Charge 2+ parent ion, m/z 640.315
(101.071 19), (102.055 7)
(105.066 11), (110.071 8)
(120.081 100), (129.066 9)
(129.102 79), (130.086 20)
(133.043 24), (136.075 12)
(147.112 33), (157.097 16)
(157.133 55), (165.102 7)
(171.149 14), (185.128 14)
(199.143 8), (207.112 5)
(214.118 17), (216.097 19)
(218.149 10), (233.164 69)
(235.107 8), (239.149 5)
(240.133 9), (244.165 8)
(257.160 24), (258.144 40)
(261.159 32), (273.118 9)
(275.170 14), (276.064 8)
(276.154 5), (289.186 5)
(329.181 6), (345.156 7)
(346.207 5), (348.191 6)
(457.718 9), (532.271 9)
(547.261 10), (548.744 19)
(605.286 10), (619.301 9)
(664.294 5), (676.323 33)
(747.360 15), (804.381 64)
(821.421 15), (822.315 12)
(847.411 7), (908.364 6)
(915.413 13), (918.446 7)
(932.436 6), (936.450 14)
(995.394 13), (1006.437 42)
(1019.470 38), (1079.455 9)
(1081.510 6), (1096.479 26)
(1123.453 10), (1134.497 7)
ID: LFSQGAGSGEQAK 99%
Modifications: none
Formula: C54H86N16O20
Explained intensity: 54%
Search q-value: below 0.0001
Source protein: Conserved oligomeric Golgi complex subunit 4 (COG4, A0A671UC72)
Position in protein: 561-573
Organism: Sparus aurata
Observed mass: 1278.615 Da
Order taken from the database: L1-F2, G9-E10
Fragment ions:
(101.071 19) = immonium Q, (102.055 7) = immonium E
(105.066 11) = unassigned, (110.071 8) = unassigned
(120.081 100) = immonium F, (129.066 9) = int GA
(129.102 79) = y1-H2O, (130.086 20) = y1-NH3
(133.043 24) = unassigned, (136.075 12) = unassigned
(147.112 33) = y1, (157.097 16) = unassigned
(157.133 55) = unassigned, (165.102 7) = unassigned
(171.149 14) = unassigned, (185.128 14) = unassigned
(199.143 8) = unassigned, (207.112 5) = int FS-CO
(214.118 17) = unassigned, (216.097 19) = int SQ
(218.149 10) = y2, (233.164 69) = a2
(235.107 8) = int FS, (239.149 5) = unassigned
(240.133 9) = unassigned, (244.165 8) = unassigned
(257.160 24) = unassigned, (258.144 40) = unassigned
(261.159 32) = b2, (273.118 9) = int SQG
(275.170 14) = unassigned, (276.064 8) = unassigned
(276.154 5) = unassigned, (289.186 5) = unassigned
(329.181 6) = y3-NH3, (345.156 7) = unassigned
(346.207 5) = y3, (348.191 6) = b3
(457.718 9) = y10-H2O²⁺, (532.271 9) = y5
(547.261 10) = unassigned, (548.744 19) = unassigned
(605.286 10) = unassigned, (619.301 9) = y6
(664.294 5) = unassigned, (676.323 33) = y7
(747.360 15) = y8, (804.381 64) = y9
(821.421 15) = unassigned, (822.315 12) = unassigned
(847.411 7) = unassigned, (908.364 6) = unassigned
(915.413 13) = y10-NH3, (918.446 7) = unassigned
(932.436 6) = y10, (936.450 14) = unassigned
(995.394 13) = unassigned, (1006.437 42) = unassigned
(1019.470 38) = y11, (1079.455 9) = unassigned
(1081.510 6) = unassigned, (1096.479 26) = unassigned
(1123.453 10) = unassigned, (1134.497 7) = unassigned
Looks chimeric with: ALC(+57.02)DFRQDQK/2 at m/z 640.80, with b2 185.128, y2 275.170, b3 345.156, y6 821.421, y7 936.450, b8 1006.437, y8 1096.479, b9 1134.497

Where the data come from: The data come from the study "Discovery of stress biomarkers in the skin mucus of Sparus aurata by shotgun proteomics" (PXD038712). The material is from Sparus aurata. Recorded for this sample: material: skin mucus; treatment: hypoxia. The sample was digested using trypsin. The mass spectrometer used for acquisition was Q Exactive.